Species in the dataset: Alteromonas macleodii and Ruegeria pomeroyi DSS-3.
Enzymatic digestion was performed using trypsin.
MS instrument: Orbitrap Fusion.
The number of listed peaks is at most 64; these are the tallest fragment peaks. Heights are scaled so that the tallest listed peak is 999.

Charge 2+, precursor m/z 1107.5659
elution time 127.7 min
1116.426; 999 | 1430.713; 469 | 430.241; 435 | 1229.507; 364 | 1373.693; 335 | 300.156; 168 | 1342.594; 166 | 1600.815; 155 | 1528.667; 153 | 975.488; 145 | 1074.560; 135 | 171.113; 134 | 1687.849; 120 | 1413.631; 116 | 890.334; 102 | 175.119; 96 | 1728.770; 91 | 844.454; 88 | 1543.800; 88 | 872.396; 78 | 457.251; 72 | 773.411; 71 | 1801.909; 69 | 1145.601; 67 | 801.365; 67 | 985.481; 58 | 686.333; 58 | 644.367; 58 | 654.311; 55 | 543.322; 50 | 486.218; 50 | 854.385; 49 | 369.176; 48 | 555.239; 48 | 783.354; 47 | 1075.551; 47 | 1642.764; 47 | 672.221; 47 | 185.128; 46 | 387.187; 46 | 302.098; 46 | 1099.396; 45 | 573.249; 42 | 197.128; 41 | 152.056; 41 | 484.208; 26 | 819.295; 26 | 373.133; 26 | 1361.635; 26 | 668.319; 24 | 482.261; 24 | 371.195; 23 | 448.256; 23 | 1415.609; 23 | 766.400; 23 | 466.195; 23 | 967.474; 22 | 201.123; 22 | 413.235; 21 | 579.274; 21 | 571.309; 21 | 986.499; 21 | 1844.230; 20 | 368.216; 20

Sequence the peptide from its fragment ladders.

A neutral mass of 2213.117 Da follows from the precursor at m/z 1107.5659 with charge 2+.

y ions, from the C-terminus, starting at water plus a proton (19.018):
y1 175.119: +156.101 = R
y? 430.241: +255.122 = a gap, left open
y? 543.322: +113.081 = L/I
y? 644.367: +101.045 = T
y? 773.411: +129.044 = E
y? 844.454: +71.043 = A
y? 975.488: +131.034 = M
y? 1074.560: +99.072 = V
y? 1145.601: +71.041 = A
y? 1373.693: +228.092 = a gap that fits D + L/I, or E + V, or M + P, or N + N (order open)
y? 1430.713: +57.020 = G
y? 1543.800: +113.087 = L/I
y? 1600.815: +57.015 = G
y? 1687.849: +87.034 = S
y? 1801.909: +114.060 = N
Last y ion to MH+: 412.22 = a gap, left open

For the b series, read from the N-terminus and start from a proton (1.007):
b2 171.113: +170.106 = a gap that fits A + V, or G + L/I (order open)
b3 300.156: +129.043 = E
b4 413.235: +113.079 = L/I

Putting the steps together: <gap 170.106>ELNSGLG<gap 228.092>AVMAETL<gap 255.122>R. This is not a full sequence. L stands for leucine or isoleucine, which have the same mass.

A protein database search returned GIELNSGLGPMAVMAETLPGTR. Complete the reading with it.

170.106: GI, 170.106 by calculation
228.092: PM, 228.093 by calculation
255.122: PGT, 255.122 by calculation
Total: 2213.118 Da calculated, 2213.117 Da from the precursor.

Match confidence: high
Interpreted peaks: 171.113 (b(2)), 175.119 (y(1)), 300.156 (b(3)), 413.235 (b(4)), 430.241 (y(4)), 543.322 (y(5)), 644.367 (y(6)), 654.311 (b(7)-NH3), 766.400 (b(8)-H2O), 773.411 (y(7)), 844.454 (y(8)), 975.488 (y(9)), 1074.560 (y(10)), 1145.601 (y(11)), 1373.693 (y(13)), 1430.713 (y(14)), 1543.800 (y(15)), 1600.815 (y(16)), 1687.849 (y(17)), 1801.909 (y(18))